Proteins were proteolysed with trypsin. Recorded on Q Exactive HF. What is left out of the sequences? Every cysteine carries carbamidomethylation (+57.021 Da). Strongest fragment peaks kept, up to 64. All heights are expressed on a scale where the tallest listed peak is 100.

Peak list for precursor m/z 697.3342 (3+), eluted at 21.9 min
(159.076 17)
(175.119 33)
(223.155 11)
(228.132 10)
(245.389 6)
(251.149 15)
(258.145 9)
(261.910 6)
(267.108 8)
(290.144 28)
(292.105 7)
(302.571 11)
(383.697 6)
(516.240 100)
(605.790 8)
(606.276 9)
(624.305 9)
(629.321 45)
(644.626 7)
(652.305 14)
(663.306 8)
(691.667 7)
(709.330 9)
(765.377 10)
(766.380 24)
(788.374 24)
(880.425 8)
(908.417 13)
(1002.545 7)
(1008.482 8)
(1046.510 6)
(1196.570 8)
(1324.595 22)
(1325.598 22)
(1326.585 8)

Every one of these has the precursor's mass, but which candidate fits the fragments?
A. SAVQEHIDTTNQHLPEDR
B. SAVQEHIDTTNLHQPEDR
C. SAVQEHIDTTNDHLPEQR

SAVQEHIDTTNQHLPEDR, choice A. Number of matched b and y ions: 18 for A, 14 for B and 12 for C.

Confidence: 99%
Explained peaks: 175.119 = y1, 290.144 = y2, 516.240 = y4, 629.321 = y5, 766.380 = y6, 383.697 = y6²⁺, 1008.482 = y8, 605.790 = y10²⁺, 1325.598 = y11, 663.306 = y11²⁺, 788.374 = y13²⁺, 159.076 = b2, 258.145 = b3, 652.305 = b6, 765.377 = b7, 880.425 = b8, 1196.570 = b11, 1324.595 = b12, 908.417 = y15-NH3²⁺, 624.305 = a6, 691.667 = precursor-NH3³⁺, 223.155 = internal-HI-CO, 228.132 = internal-VQ, 251.149 = internal-HI, 267.108 = internal-EH